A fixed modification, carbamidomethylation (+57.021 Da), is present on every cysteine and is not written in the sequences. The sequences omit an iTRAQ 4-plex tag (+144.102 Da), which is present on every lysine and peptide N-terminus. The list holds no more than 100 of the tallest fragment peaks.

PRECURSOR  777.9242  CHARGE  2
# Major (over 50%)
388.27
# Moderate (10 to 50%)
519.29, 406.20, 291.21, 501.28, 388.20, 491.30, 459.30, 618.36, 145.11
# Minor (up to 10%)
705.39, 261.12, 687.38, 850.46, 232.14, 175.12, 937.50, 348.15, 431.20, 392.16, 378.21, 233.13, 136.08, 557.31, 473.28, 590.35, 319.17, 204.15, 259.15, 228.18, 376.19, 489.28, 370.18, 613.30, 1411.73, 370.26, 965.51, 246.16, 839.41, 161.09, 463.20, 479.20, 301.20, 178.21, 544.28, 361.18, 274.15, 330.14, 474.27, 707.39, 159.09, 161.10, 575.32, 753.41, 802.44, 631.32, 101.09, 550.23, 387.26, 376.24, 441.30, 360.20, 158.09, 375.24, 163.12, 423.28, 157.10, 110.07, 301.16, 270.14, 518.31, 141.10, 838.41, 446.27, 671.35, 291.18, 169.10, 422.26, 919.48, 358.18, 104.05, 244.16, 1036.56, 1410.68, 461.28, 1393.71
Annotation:
291.21 → y1 +K
388.27 → y2 +P
459.30 → y3 +A
753.41 → y5 +YM
850.46 → y6 +P
937.50 → y7 +S
1036.56 → y8 +V
232.14 → b1 +S
319.17 → b2 +S
406.20 → b3 +S
519.29 → b4 +L
618.36 → b5 +V
705.39 → b6 +S
802.44 → b7 +P
965.51 → b8 +Y
370.26 → y2-H2O
441.30 → y3-H2O
919.48 → y7-H2O
301.16 → b2-H2O
388.20 → b3-H2O
501.28 → b4-H2O
687.38 → b6-H2O
204.15 → a1
291.18 → a2
378.21 → a3
491.30 → a4
141.10 → internal AP-CO
169.10 → internal AP
233.13 → internal PY-CO
261.12 → internal PY
330.14 → internal SPY-H2O
348.15 → internal SPY
392.16 → internal PYM
463.20 → internal PYMA
479.20 → internal SPYM
104.05 → imm(M)
136.08 → imm(Y)
145.11 → intact tag
Candidate: SSSLVSPYMAPK
Match probability: 99%
Formula: C64[13C]6H115N15[15N]2O20S | Theoretical neutral mass: 1553.8367 Da | Error: -1.8 ppm | Explained intensity: 78% | Cleavages seen: 11 of 11 | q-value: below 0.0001 | Neutral mass: 1553.834 Da | Order taken from the database: none

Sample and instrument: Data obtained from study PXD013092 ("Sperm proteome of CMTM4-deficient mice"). Source species: Mus musculus. The proteins were cleaved with trypsin. Recorded on Q Exactive.